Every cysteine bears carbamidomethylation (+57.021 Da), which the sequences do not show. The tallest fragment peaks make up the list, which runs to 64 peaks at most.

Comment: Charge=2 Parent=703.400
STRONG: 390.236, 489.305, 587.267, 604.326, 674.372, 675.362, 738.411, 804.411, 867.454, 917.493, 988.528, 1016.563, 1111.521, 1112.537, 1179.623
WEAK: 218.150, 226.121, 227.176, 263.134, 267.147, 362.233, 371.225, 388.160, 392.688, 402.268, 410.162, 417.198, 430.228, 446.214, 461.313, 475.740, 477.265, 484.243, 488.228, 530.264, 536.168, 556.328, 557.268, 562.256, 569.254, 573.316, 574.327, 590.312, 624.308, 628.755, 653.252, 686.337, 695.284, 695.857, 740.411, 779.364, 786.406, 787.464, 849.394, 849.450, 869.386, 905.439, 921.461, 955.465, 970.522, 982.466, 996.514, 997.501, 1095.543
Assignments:
218.150 → y2
227.176 → b2
390.236 → b3
402.268 → y4
461.313 → a4
489.305 → b4
590.312 → y11(2+)
604.326 → y6
675.362 → y7
786.406 → y8-H2O
804.411 → y8
917.493 → b8
1016.563 → y10
1179.623 → y11
Putative peptide: LLYVLEADSAIAK (confident, 99%)
Formula: C65H108N14O20
Share of listed intensity explained: 44%
Organism: Mus musculus
Observed mass: 1404.785 Da

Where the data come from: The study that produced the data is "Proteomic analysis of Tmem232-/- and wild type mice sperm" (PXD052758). In terms of species, the sample is from Mus musculus. Conditions of this sample: material: sperm from caudal epididymis; time: 8 weeks old; multiplexed genotypes: Tmem232 knockout and wild type. For digestion, trypsin was used. Data were collected on timsTOF Pro. Charge deconvolution was applied to those fragments whose charge was readable.